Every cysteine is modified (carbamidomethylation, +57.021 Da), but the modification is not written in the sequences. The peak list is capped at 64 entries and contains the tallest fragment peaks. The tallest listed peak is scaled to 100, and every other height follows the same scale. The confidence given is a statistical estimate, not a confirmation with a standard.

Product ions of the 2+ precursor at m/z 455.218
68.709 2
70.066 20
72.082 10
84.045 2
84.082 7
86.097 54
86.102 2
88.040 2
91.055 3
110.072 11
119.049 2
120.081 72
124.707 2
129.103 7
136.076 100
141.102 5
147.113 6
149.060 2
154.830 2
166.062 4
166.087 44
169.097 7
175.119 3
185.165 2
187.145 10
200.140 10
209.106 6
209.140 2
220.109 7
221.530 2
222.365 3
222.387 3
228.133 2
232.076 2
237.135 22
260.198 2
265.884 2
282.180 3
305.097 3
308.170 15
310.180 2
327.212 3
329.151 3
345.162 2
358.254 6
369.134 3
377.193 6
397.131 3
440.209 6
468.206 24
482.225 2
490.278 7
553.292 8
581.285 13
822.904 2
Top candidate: VHACLYF 95%
Mods: only the fixed ones
Molecular formula: C43H60N10O10S
Calculated mass: 908.4215 Da
Intensity explained: 72%
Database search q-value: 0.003
From protein: Septin-type G domain-containing protein (SMACR_02641, A0A8S9A615)
Location: 141-147
Peptide ends: one end was not made by the enzyme
Stretches of unproven order: V1-H2
Assignments:
68.709 2 ?
70.066 20 ?
72.082 10 immonium V
84.045 2 ?
84.082 7 ?
86.097 54 immonium L/I
86.102 2 ?
88.040 2 ?
91.055 3 ?
110.072 11 immonium H
119.049 2 ?
120.081 72 immonium F
124.707 2 ?
129.103 7 ?
136.076 100 immonium Y
141.102 5 ?
147.113 6 ?
149.060 2 ?
154.830 2 ?
166.062 4 ?
166.087 44 y1
169.097 7 ?
175.119 3 ?
185.165 2 ?
187.145 10 ?
200.140 10 ?
209.106 6 internal-HA
209.140 2 a2
220.109 7 ?
221.530 2 ?
222.365 3 ?
222.387 3 ?
228.133 2 ?
232.076 2 internal-AC
237.135 22 b2
260.198 2 ?
265.884 2 ?
282.180 3 ?
305.097 3 ?
308.170 15 b3
310.180 2 ?
327.212 3 ?
329.151 3 y2
345.162 2 internal-ACL
358.254 6 ?
369.134 3 internal-HAC
377.193 6 ?
397.131 3 ?
440.209 6 a4
468.206 24 b4
482.225 2 ?
490.278 7 ?
553.292 8 a5
581.285 13 b5
822.904 2 ?

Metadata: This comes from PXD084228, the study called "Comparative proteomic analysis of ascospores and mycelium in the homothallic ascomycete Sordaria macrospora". Taxonomy: Sordaria macrospora. The sample: genotype: wild type; medium: SWG medium. The enzyme used for digestion was trypsin. Setup: Q Exactive HF, HCD.